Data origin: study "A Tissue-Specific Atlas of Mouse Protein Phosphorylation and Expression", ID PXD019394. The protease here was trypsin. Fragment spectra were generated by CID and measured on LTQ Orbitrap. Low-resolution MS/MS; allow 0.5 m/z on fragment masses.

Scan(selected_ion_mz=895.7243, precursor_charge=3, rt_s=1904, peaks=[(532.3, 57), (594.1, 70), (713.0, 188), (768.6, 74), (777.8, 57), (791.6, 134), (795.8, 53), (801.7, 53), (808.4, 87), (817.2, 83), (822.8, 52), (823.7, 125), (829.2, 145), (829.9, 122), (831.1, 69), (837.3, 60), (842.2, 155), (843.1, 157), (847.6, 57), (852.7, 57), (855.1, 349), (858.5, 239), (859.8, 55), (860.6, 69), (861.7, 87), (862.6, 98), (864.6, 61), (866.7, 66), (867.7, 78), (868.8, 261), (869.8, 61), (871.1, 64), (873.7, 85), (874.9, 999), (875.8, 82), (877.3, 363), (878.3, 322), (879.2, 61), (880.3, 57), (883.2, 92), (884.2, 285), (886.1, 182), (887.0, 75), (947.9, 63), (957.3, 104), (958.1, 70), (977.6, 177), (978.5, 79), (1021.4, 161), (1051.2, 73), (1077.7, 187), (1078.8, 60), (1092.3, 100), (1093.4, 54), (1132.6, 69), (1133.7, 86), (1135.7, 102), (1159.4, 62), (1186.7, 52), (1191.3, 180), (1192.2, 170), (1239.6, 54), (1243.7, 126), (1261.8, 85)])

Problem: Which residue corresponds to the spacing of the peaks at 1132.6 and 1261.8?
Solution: Peak-to-peak difference 129.2; matches glutamate (E), residue mass 129.0.

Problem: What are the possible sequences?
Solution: LSTDDLKTEEEGKM(+15.99)DGEGNAEDGTK, firm, 99%

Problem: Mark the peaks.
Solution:
713.0	y14++
791.6	y8+
842.2	y16++
855.1	b15++
858.5	y24+++
874.9	b8+ or b16-H2O++
957.3	y18++
977.6	y10+
978.5	y10+ isotope
1021.4	y19++
1077.7	y20++
1132.6	b10+
1133.7	b21++
1191.3	b22++
1239.6	y12+
1261.8	b11+